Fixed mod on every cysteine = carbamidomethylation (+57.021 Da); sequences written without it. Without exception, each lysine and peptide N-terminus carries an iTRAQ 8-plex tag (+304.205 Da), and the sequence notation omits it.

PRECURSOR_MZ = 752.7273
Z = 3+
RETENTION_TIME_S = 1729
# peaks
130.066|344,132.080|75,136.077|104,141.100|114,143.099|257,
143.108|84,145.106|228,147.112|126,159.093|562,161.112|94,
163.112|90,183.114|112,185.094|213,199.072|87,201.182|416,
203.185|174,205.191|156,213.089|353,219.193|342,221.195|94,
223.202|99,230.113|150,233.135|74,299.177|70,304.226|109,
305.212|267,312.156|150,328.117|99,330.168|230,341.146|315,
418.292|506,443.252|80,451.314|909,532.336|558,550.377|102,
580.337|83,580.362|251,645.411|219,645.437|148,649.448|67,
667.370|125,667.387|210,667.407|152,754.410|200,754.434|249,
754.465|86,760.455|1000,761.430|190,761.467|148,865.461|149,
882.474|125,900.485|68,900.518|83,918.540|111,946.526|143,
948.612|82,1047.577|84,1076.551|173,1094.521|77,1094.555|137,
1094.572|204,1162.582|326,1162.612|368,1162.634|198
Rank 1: LNLDWTDPDQSSEK (99%)
Modifications: only the fixed ones | Elemental formula: C84[13C]14H154N24[15N]2O34 | Mass error: +3.1 ppm | Intensity explained: 47% | Backbone bonds with an ion: 12 of 13 | Precursor neutral mass: 2255.160 Da | Residues whose order the peaks leave open: P8-D9
Peak identities: 159.09 immonium W, 305.21 whole tag, 341.15 int. PDQ, 418.29 b1+, 451.31 y1+, 532.34 b2+, 580.36 y2+, 645.41 b3+, 667.39 y3+, 754.43 y4+, 760.46 b4+, 865.46 y5-NH3+, 882.47 y5+, 946.53 b5+, 1047.58 b6+, 1076.55 y7-H2O+, 1094.56 y7+, 1162.61 b7+

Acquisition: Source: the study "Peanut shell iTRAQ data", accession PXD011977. This sample is of Arachis hypogaea origin. Sample conditions: run type: fraction series; material: shell; extract: high-pH reversed-phase peptide fraction; itraq channels: mixed treatment conditions. Cleavage enzyme: trypsin. Mass spectrometer used: TripleTOF 5600.